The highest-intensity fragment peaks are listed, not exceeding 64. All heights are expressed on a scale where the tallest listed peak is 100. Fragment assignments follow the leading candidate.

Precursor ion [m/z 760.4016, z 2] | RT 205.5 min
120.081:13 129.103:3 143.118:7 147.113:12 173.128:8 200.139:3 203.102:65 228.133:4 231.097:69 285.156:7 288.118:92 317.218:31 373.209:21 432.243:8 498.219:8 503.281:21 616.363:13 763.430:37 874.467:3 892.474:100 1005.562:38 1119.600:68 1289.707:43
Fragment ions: [(147.11, "y1 +K"), (317.22, "y3 +GI"), (432.24, "y4 +D"), (503.28, "y5 +A"), (616.36, "y6 +L"), (763.43, "y7 +F"), (892.47, "y8 +E"), (1005.56, "y9 +I"), (1119.60, "y10 +N"), (1289.71, "y12 +GL"), (231.10, "b2 +TE"), (288.12, "b3 +G"), (129.10, "y1-18"), (874.47, "y8-18"), (498.22, "b5-17"), (203.10, "a2"), (200.14, "int(LN-28)"), (228.13, "int(LN)"), (285.16, "int(GLN)"), (120.08, "immonium F")]
Peptide: TEGLNIEFLADGIK
Confidence: possible
Could also be: TEGLNIEFIADGIK, possible
The I/L forms fit the peaks equally well.
Precursor neutral mass: 1518.789 Da

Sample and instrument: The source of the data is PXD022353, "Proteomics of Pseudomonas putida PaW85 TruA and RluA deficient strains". Organism(s): Pseudomonas putida KT2440. Sample conditions: strain: PaW85 (KT2440 isogenic); material: whole cells; genotype: wild type; medium: M9 glucose + casamino acids; time: mid-log phase. Proteins were proteolysed with trypsin. Acquisition was done on LTQ Orbitrap XL.